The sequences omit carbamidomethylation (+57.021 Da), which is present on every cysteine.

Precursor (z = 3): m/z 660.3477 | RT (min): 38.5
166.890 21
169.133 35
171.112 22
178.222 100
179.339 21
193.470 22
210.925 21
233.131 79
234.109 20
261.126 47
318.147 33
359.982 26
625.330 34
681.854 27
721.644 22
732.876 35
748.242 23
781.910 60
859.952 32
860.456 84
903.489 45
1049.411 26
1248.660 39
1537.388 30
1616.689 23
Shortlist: {"M(+15.99)LGVVTNPTFTDADRVVK": "90%"}
Mods: oxidation on M1; Monoisotopic mass: 1978.0194 Da; Precursor mass error: +1.0 ppm; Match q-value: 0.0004; From protein: Cholesterol oxidase (MSMEG_1604, A0QSU5); Location: 126-143
Peak identities:
166.890 21 ?
169.133 35 ?
171.112 22 ?
178.222 100 ?
179.339 21 ?
193.470 22 ?
210.925 21 ?
233.131 79 a2
234.109 20 ?
261.126 47 b2
318.147 33 b3
359.982 26 ?
625.330 34 ?
681.854 27 y12++
721.644 22 ?
732.876 35 ?
748.242 23 ?
781.910 60 y14++
859.952 32 y16++
860.456 84 ?
903.489 45 y8
1049.411 26 ?
1248.660 39 y11
1537.388 30 ?
1616.689 23 ?

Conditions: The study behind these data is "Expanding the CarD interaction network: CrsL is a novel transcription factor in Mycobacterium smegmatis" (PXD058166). The sample was sourced from Mycolicibacterium smegmatis. Sample details: material: cells; genotype: wild type (untagged); time: stationary phase (24 h); medium: Middlebrook 7H9 with 0.2% glycerol and 0.05% Tween 80; extract: anti-FLAG immunoprecipitation eluate. For digestion, trypsin was used. The peptide ions were fragmented by HCD; the mass spectrometer was Orbitrap Fusion Lumos.